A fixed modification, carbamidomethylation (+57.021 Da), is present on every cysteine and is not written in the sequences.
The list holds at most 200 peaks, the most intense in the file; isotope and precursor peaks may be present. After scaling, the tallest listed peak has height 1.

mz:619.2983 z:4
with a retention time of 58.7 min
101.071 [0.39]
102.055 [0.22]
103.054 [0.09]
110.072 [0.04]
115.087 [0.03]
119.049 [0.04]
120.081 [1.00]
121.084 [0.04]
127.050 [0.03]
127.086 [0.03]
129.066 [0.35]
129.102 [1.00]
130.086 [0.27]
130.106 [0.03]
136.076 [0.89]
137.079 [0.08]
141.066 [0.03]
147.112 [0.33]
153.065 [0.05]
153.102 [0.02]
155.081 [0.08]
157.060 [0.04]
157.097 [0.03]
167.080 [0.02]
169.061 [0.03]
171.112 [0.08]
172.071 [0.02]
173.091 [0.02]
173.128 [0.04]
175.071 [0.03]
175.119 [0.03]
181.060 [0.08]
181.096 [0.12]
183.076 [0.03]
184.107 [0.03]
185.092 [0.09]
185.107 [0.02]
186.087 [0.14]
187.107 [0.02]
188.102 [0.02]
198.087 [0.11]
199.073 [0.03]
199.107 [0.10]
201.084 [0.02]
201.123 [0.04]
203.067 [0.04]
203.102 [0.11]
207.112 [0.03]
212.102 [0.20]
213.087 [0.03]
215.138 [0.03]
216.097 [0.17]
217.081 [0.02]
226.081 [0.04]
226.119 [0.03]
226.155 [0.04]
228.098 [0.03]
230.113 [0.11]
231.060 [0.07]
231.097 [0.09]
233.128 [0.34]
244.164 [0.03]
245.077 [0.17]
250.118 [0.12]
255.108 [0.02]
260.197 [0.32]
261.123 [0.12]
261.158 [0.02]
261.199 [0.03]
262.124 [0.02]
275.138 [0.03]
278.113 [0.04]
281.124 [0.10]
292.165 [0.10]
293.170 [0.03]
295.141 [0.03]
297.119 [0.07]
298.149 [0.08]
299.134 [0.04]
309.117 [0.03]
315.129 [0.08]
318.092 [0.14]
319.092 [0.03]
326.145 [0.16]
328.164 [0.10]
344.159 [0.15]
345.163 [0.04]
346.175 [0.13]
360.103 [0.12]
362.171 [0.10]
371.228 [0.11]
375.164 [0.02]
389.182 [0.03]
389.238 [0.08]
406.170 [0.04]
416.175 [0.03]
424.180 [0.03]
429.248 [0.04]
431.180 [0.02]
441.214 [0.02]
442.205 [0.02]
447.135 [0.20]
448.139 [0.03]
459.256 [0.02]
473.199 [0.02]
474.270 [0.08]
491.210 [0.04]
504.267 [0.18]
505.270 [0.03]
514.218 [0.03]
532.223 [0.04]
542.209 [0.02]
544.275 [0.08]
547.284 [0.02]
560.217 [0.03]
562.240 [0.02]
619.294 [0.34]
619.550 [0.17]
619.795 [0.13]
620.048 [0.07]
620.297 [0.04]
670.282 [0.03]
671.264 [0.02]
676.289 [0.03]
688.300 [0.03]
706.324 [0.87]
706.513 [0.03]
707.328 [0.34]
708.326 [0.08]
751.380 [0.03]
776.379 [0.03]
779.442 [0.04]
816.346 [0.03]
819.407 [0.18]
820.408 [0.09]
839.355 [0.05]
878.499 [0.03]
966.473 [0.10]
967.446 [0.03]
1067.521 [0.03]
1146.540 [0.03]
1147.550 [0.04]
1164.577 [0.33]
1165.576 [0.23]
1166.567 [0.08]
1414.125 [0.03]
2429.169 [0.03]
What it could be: {"GATNPYTEANYKPTFLSDDELK": 0.99}
Modifications: none
Formula: C110H164N26O39
Calculated mass: 2473.1649 Da
Matched intensity: 83%
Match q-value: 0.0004
Organism: Homo sapiens
Observed mass: 2473.164 Da
Residues the ladder does not order: G1-A2, P5-K12, S17-D18
Peaks accounted for:
101.071,a2
102.055,immonium E
120.081,immonium F
121.084,immonium F 13C
129.066,b2
129.102,y1-18
130.086,y1-17
130.106,y1-18 13C
136.076,immonium Y
137.079,immonium Y 13C
147.112,y1
155.081,internal AT-18
171.112,internal PT-28
173.091,internal AT
173.128,internal LS-28
175.071,internal SD-28
181.096,internal PT-18
186.087,internal AN
188.102,internal TN-28
198.087,internal TN-18
199.107,internal PT
201.123,internal LS
203.067,internal SD
203.102,internal TE-28
212.102,b3-18
213.087,internal TE-18
216.097,internal TN
217.081,internal DE-28
226.155,internal KP
230.113,b3
231.060,internal DD
231.097,internal TE
233.128,internal PY-28
245.077,internal DE
250.118,internal NY-28
260.197,y2
261.123,internal PY
261.158,internal FL
261.199,y2 13C
262.124,internal PY 13C
278.113,internal NY
292.165,internal YK
293.170,internal YK 13C
297.119,internal EAN-18
315.129,internal EAN
318.092,internal SDD
319.092,internal SDD 13C
326.145,b4-18
328.164,internal PTF-18
344.159,b4
345.163,b4 13C
346.175,internal PTF
360.103,internal DDE
362.171,internal PYT
371.228,y3-18
375.164,internal NPY
389.238,y3
416.175,internal TEAN
424.180,b5-17
431.180,internal LSDD
447.135,internal SDDE
448.139,internal SDDE 13C
459.256,internal PTFL
474.270,internal KPTF
491.210,internal PYTE
504.267,y4
505.270,y4 13C
619.294,precursor^4
619.550,precursor^4 13C
676.289,internal PYTEAN
706.324,y6
707.328,y6 13C
708.326,y6 13C2
776.379,y13-18^2
816.346,b8-18
819.407,y7
820.408,y7 13C
966.473,y8
1067.521,y9
1147.550,y10-17
1164.577,y10
1165.576,y10 13C

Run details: The sample is from Homo sapiens. Cleaved with trypsin. Instrument = Q Exactive; fragmentation = HCD.